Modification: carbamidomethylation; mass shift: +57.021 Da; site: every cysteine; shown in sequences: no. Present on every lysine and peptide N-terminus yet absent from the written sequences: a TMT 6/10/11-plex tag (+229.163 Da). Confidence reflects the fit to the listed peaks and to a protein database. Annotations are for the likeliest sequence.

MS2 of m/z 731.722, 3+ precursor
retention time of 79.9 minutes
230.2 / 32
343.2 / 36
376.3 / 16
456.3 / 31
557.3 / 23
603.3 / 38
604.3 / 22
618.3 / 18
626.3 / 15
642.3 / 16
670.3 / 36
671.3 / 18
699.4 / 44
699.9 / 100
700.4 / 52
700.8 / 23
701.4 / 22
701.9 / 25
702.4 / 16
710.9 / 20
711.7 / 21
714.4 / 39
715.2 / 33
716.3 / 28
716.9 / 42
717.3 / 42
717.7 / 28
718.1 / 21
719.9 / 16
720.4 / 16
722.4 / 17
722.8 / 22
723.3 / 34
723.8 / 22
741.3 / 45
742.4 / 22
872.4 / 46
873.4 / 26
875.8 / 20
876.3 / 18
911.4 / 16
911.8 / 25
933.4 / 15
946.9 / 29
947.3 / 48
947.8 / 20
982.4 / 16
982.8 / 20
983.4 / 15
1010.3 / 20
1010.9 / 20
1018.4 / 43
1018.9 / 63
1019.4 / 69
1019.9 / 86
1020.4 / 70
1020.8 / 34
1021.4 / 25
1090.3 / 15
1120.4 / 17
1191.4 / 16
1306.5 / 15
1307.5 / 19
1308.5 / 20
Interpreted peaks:
b5: 557.3
a6: 642.3
b6: 670.3
b6 isotope: 671.3
b7-H2O: 723.3
b7: 741.3
b7 isotope: 742.4
b8: 872.4
b8 isotope: 873.4
y16++: 875.8
y17++: 911.8
y18++: 947.3
b18++: 1010.3
y8: 1020.4
Proposed peptides: {"AAAGGLAMLTSMRPTLCSR": "99%"}
Modified residues: only the fixed ones; Chemical formula: C88[13C]4H162N27[15N]O27S3; Explained intensity: 24%; Bond coverage: 9 of 18; From protein: Protein unc-45 homolog A (UNC45A, Q9H3U1); Residues: 837-855; Precursor neutral mass: 2192.144 Da; Stretches of unproven order: L9-S11, M12-S18

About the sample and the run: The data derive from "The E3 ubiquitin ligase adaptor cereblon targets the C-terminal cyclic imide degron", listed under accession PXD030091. Organisms in this study: Homo sapiens and Bos taurus. Conditions of this sample: strain: MM.1S; material: cells. Digestion was done with trypsin. Acquisition: CID on Orbitrap Fusion Lumos. Fragments were measured at unit resolution, so match them within 0.5 m/z.